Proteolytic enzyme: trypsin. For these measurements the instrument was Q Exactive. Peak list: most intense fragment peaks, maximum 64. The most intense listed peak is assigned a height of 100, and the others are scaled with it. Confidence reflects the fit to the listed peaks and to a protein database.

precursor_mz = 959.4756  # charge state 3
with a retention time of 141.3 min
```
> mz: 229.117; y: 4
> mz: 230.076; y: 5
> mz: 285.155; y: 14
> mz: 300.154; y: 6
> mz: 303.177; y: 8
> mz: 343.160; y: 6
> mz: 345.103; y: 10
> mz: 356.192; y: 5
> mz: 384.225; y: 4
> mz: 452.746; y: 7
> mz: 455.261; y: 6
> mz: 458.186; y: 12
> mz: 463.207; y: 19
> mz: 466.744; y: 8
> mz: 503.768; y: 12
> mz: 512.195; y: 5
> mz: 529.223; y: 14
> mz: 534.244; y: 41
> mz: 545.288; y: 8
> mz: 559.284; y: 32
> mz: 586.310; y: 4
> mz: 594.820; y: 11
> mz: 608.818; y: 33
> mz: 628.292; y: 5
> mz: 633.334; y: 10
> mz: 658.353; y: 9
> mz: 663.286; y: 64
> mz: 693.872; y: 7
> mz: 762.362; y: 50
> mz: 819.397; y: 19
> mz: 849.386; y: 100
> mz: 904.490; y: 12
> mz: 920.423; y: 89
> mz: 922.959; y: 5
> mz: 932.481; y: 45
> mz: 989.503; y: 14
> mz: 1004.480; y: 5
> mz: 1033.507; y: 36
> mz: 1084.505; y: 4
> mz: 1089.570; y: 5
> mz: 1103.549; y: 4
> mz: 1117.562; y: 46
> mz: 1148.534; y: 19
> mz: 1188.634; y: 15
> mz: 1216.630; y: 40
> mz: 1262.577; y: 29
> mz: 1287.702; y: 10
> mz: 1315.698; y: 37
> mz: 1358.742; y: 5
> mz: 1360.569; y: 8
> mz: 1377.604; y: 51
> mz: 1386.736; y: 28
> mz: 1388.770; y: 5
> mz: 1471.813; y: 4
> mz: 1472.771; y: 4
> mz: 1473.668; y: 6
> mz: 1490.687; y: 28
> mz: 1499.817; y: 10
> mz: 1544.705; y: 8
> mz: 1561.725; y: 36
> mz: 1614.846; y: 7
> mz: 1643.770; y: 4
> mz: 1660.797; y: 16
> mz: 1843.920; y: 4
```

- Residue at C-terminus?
  Residue: arginine (R).

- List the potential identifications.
  YAREIEGIGQVVALDNDLASVEAC[Carbamidomethyl]QR
Est. probability: 0.99

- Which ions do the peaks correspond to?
  int(LD) at 229.117 | int(DN) at 230.076 | int(GQV) at 285.155 | int(IEG) at 300.154 | y2 at 303.177 | int(LDN) at 343.160 | int(DND) at 345.103 | int(GIGQ) at 356.192 | int(GQVV) at 384.225 | int(LDND) at 458.186 | y3 at 463.207 | b8++ at 466.744 | y4 at 534.244 | b10++ at 559.284 | b11++ at 608.818 | b5 at 633.334 | b12++ at 658.353 | y5 at 663.286 | b13++ at 693.872 | y6 at 762.362 | b7 at 819.397 | y7 at 849.386 | a8 at 904.490 | y8 at 920.423 | b8 at 932.481 | b9 at 989.503 | y9 at 1033.507 | a10 at 1089.570 | b10 at 1117.562 | y10 at 1148.534 | a11 at 1188.634 | b11 at 1216.630 | y11 at 1262.577 | a12 at 1287.702 | b12 at 1315.698 | a13 at 1358.742 | y12-NH3 at 1360.569 | y12 at 1377.604 | b13 at 1386.736 | y13-NH3 at 1473.668 | y13 at 1490.687 | b14 at 1499.817 | y14-NH3 at 1544.705 | y14 at 1561.725 | b15 at 1614.846 | y15-NH3 at 1643.770 | y15 at 1660.797 | b17 at 1843.920

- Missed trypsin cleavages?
  1, namely after R3.

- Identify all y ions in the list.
  y2, y3, y4, y5, y6, y7, y8, y9, y10, y11, y12, y13, y14 and y15.

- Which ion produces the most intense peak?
  Peak m/z 849.386 -> y7: the last 7 residues (SVEACQR), charge 1+.